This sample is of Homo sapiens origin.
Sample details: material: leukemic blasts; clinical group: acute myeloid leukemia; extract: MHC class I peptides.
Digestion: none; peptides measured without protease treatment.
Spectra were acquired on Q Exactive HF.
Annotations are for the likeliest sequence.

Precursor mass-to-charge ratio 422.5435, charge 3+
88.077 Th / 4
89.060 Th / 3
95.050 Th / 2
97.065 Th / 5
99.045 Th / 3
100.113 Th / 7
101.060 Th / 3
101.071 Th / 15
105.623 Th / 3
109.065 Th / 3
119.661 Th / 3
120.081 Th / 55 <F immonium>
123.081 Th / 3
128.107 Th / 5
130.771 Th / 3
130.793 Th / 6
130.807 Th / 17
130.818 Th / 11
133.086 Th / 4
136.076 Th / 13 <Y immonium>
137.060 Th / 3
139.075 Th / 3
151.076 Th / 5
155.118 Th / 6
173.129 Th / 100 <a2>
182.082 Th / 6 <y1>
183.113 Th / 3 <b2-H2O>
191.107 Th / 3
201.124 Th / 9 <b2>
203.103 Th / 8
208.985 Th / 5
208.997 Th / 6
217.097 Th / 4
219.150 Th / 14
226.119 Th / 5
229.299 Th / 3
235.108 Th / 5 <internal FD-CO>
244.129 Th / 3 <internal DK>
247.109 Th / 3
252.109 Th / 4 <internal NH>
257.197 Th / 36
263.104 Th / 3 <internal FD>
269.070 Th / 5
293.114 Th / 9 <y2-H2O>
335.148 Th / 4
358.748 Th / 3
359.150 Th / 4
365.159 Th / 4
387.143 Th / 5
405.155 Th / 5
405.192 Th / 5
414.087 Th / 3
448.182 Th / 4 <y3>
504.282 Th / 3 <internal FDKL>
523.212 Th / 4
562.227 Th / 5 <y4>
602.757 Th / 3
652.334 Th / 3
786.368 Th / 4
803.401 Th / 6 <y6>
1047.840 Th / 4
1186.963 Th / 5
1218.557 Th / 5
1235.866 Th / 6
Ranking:
1) TVFDKLNHEY (prob. 99%)
PTMs: none
Molecular formula: C58H84N14O18
Theoretical neutral mass: 1264.6088 Da
Cleavages seen: 5 of 9
Source protein: Regulator of MON1-CCZ1 complex (RMC1, Q96DM3)
Measured neutral mass: 1264.609 Da